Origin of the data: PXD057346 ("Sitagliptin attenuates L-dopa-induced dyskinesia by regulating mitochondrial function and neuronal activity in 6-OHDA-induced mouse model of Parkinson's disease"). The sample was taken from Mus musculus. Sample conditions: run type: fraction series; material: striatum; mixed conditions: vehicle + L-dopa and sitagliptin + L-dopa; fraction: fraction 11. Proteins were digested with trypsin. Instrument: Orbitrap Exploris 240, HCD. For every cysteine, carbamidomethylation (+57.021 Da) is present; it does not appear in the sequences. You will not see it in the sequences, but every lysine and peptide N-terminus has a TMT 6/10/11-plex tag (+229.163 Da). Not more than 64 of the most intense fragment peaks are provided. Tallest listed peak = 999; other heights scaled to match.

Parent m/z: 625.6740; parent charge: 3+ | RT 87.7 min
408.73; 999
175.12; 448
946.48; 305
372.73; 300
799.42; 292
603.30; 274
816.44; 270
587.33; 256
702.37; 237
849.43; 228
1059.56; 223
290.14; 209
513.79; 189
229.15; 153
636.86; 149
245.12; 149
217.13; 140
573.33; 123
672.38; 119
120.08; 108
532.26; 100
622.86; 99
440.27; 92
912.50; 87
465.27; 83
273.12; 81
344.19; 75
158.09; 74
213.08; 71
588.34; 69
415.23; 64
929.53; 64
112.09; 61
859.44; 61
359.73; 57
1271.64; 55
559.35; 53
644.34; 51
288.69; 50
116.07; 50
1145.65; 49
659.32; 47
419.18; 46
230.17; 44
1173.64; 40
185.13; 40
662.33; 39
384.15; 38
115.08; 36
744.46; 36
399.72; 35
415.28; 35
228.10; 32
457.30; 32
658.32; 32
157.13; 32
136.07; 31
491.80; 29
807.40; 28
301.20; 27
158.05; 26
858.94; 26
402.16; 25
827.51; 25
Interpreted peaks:
- 175.12: y1
- 290.14: y2
- 419.18: y3
- 532.26: y4
- 603.30: y5
- 702.37: y6
- 849.43: y7
- 946.48: y8
- 1059.56: y9
- 1271.64: y11
- 301.20: b1
- 457.30: b2
- 229.15: b2++
- 816.44: b5
- 408.73: b5++
- 929.53: b6
- 465.27: b6++
- 513.79: b7++
- 1173.64: b8
- 636.86: b9++
- 672.38: b10++
- 158.09: y1-NH3
- 273.12: y2-NH3
- 402.16: y3-NH3
- 440.27: b2-NH3
- 799.42: b5-NH3
- 399.72: b5-H2O++
- 912.50: b6-NH3
- 1145.65: a8
- 157.13: int(AL-CO)
- 185.13: int(AL)
- 213.08: int(PD)
- 217.13: int(FP-CO)
- 245.12: int(FP)
- 344.19: int(PFV)
- 415.23: int(PFVA)
- 112.09: Imm-R-NH3
- 120.08: Imm-F
- 230.17: whole tag
First choice: ARFPDLPFVALEDR
Probability: 99%
Lower-ranked matches: none
PTMs: only the fixed ones
Molecular formula: C84[13C]4H136N21[15N]O23
Theoretical neutral mass: 1874.0253 Da
Mass error: -13.4 ppm
Bond coverage: 12 of 13
Protein match: 5'(3')-deoxyribonucleotidase, mitochondrial (Nt5m, Q8VCE6)
Position in protein: 51-64
Precursor neutral mass: 1874.000 Da